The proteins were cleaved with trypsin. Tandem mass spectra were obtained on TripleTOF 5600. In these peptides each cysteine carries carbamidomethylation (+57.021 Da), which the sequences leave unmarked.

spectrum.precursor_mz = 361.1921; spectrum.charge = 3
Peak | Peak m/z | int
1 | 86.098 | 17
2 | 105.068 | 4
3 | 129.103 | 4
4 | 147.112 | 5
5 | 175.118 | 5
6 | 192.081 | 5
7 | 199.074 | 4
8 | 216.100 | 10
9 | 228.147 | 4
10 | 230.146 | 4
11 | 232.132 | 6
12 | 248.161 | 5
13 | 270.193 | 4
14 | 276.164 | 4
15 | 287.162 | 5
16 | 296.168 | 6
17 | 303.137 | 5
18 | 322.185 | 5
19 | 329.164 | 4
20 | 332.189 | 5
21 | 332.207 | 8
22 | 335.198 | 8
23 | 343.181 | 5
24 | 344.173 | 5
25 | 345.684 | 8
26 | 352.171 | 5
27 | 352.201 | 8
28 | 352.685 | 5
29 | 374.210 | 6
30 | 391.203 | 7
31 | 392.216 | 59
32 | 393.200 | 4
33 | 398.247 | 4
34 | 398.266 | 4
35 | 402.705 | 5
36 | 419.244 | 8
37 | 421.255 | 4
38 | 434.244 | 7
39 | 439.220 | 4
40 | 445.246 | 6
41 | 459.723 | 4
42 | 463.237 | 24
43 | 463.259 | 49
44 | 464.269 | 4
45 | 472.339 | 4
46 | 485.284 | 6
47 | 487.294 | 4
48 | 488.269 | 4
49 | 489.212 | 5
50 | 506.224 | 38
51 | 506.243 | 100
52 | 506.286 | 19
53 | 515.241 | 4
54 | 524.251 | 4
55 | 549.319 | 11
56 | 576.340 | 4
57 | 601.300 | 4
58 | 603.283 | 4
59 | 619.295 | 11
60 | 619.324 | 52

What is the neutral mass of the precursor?
1080.554 Da, where the mass equals 3 times (m/z − 1.00728).

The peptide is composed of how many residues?
Length: 10 residues.

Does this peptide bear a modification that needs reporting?
Modifications to report: none.

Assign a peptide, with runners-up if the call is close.
RAYDIAGSTK
Confidence in the match: near certain, 99%

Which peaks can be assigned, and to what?
86.098 (L/I immonium), 129.103 (y1-H2O), 147.112 (y1), 216.100 (internal AGS), 228.147 (b2), 230.146 (y2-H2O), 232.132 (y5(2+)), 248.161 (y2), 335.198 (y3), 345.684 (b6(2+)), 374.210 (y4-H2O), 391.203 (b3), 392.216 (y4), 445.246 (y5-H2O), 459.723 (b9-NH3(2+)), 463.237 (y9(2+)), 463.259 (y5), 489.212 (b4-NH3), 506.243 (b4), 576.340 (y6), 619.324 (b5)